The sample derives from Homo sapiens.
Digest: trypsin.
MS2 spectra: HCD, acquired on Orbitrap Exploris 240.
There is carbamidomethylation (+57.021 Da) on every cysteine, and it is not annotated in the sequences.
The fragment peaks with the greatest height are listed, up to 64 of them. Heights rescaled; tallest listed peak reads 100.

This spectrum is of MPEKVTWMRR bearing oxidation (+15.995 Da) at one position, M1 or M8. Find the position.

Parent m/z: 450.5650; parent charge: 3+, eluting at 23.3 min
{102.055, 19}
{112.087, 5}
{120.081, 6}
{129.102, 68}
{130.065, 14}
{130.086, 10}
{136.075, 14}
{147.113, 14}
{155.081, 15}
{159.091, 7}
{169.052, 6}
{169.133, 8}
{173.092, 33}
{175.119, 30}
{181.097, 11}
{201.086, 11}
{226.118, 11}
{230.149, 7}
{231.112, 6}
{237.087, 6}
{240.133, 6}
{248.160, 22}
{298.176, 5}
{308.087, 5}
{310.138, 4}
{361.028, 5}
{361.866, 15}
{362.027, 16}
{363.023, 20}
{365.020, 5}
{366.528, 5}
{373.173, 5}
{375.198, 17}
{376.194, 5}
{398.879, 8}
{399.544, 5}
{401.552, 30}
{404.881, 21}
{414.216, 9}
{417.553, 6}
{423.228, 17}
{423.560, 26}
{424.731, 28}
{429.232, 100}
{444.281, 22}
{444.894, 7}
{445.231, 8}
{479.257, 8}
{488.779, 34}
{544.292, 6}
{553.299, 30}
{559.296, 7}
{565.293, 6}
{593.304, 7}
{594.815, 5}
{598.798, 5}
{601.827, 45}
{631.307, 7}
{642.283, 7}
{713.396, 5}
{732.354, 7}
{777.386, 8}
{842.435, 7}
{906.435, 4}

Localized to M1: M(+15.99)PEKVTWMRR. M1 accounts for y7(2+) at 488.779, y8(2+) at 553.299 and y9(2+) at 601.827, which M8 cannot do.

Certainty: 99%
Matched peaks: [(175.119, "y1"), (375.198, "y5(2+)"), (424.731, "y6(2+)"), (488.779, "y7(2+)"), (553.299, "y8(2+)"), (601.827, "y9(2+)"), (401.552, "y9(3+)"), (445.231, "y3-17"), (631.307, "y4-17"), (732.354, "y5-17"), (544.292, "y8-18(2+)"), (181.097, "b2-64"), (310.138, "b3-64"), (429.232, "precursor-64(3+)"), (444.894, "precursor-17(3+)"), (102.055, "immonium E"), (112.087, "immonium R-17"), (159.091, "immonium W")]